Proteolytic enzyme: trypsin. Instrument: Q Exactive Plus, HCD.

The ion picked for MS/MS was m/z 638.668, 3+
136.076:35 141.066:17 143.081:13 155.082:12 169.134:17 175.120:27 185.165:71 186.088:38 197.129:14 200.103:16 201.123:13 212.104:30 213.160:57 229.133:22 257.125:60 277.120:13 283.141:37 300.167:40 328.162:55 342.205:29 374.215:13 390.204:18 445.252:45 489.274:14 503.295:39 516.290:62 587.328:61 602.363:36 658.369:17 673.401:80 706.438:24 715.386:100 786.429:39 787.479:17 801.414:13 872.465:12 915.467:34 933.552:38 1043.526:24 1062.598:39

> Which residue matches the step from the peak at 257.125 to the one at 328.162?
Difference 71.037, in line with alanine (A) (residue mass 71.037).

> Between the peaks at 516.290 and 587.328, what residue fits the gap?
The two peaks differ by 71.038; this matches alanine (A), residue mass 71.037.

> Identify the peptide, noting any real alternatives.
GGAAAPVSFLQEAGAAAAQAR
Assignment confidence: very strong, 99%
Other candidates: none

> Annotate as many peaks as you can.
715.386 -> y8, 516.290 -> y5, 587.328 -> y6, 257.125 -> b4, 328.162 -> b5, 445.252 -> y4, 300.167 -> a5, 786.429 -> y9, 186.088 -> b3, 915.467 -> y10, 175.120 -> y1, 1043.526 -> y11, 229.133 -> y2-17, 658.369 -> y7, 169.134 -> internal-PV-28, 200.103 -> internal-AQ, 197.129 -> internal-PV, 374.215 -> y3, 143.081 -> internal-AA